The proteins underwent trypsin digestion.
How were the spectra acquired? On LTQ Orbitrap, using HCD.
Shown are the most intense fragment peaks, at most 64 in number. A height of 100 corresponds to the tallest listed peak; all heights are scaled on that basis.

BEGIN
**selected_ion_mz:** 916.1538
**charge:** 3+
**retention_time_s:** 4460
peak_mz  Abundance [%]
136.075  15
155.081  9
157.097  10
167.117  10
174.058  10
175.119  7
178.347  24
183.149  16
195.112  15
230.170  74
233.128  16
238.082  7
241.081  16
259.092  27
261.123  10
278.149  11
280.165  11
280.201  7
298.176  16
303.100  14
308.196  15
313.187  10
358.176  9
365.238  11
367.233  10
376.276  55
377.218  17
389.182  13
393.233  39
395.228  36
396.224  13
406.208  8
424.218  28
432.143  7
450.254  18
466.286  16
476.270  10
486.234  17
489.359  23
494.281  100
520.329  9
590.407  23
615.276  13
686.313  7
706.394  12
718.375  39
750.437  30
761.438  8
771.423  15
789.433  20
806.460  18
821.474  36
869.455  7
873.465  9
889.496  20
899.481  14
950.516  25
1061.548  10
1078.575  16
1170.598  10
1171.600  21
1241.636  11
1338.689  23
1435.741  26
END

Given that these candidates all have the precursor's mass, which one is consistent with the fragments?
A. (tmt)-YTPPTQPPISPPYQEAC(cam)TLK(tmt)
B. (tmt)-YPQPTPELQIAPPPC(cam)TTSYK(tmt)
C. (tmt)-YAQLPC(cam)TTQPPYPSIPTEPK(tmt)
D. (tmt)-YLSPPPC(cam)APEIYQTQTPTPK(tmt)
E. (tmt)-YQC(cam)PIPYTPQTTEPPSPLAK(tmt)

A ((tmt)-YTPPTQPPISPPYQEAC(cam)TLK(tmt)). Number of matched b and y ions: 14 for A, 2 for B, 2 for C, 2 for D and 2 for E.

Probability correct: 99%
Interpreted peaks:
Imm-Y: 136.075
internal PP-CO: 167.117
internal PP: 195.112
intact tag: 230.170
internal PY-CO: 233.128
internal PY: 261.123
internal PIS-H2O: 280.165
internal PIS: 298.176
internal PPI: 308.196
internal PPY: 358.176
a(1): 365.238
y(1): 376.276
internal PYQ: 389.182
b(1): 393.233
internal PPIS: 395.228
internal PPTQ: 424.218
a(2): 466.286
b(2)-H2O: 476.270
internal PPYQ: 486.234
y(2): 489.359
b(2): 494.281
y(3): 590.407
internal PPYQE: 615.276
internal PPYQEA: 686.313
y(10)^2+: 718.375
y(4): 750.437
a(5): 761.438
b(5)-H2O: 771.423
b(5): 789.433
y(5): 821.474
b(6)-H2O: 899.481
y(6): 950.516
y(7)-NH3: 1061.548
y(7): 1078.575
y(8): 1241.636
y(9): 1338.689
y(10): 1435.741